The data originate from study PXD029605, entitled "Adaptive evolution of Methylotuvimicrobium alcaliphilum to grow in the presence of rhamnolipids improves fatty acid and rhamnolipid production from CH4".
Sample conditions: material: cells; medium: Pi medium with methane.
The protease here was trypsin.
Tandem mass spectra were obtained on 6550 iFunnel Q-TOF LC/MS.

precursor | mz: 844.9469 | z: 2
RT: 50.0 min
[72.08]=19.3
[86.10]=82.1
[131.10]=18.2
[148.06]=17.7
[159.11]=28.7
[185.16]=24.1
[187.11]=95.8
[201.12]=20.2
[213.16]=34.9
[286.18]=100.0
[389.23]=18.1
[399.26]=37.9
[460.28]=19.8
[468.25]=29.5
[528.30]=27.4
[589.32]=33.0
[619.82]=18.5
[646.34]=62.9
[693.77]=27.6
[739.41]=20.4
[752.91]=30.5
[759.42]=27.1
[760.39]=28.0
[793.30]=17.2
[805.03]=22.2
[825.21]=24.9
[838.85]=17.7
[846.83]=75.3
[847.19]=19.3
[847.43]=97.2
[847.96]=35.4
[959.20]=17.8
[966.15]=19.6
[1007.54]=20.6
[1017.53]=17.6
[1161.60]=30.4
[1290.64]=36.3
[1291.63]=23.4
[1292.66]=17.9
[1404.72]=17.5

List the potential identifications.
1. SVVIEDSLSIGEALEK, probability 99%

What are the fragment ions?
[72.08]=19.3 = imm V
[86.10]=82.1 = imm L/I
[131.10]=18.2 = ?
[148.06]=17.7 = ?
[159.11]=28.7 = a2
[185.16]=24.1 = VI-28 internal
[187.11]=95.8 = b2
[201.12]=20.2 = SL internal
[213.16]=34.9 = VI internal
[286.18]=100.0 = b3
[389.23]=18.1 = y3
[399.26]=37.9 = b4
[460.28]=19.8 = y4
[468.25]=29.5 = ?
[528.30]=27.4 = b5
[589.32]=33.0 = y5
[619.82]=18.5 = ?
[646.34]=62.9 = y6
[693.77]=27.6 = ?
[739.41]=20.4 = ?
[752.91]=30.5 = ?
[759.42]=27.1 = y7
[760.39]=28.0 = ?
[793.30]=17.2 = ?
[805.03]=22.2 = ?
[825.21]=24.9 = ?
[838.85]=17.7 = ?
[846.83]=75.3 = ?
[847.19]=19.3 = ?
[847.43]=97.2 = ?
[847.96]=35.4 = ?
[959.20]=17.8 = ?
[966.15]=19.6 = ?
[1007.54]=20.6 = ?
[1017.53]=17.6 = ?
[1161.60]=30.4 = y11
[1290.64]=36.3 = y12
[1291.63]=23.4 = ?
[1292.66]=17.9 = ?
[1404.72]=17.5 = ?

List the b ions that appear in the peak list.
b2, b3, b4 and b5.

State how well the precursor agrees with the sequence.
From the calculated m/z, 844.9513, an error of -5.2 ppm follows.

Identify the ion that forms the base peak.
Peak at m/z 286.18, assigned b3: the first 3 residues (SVV), charge 1+.

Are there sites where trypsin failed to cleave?
The peptide contains none.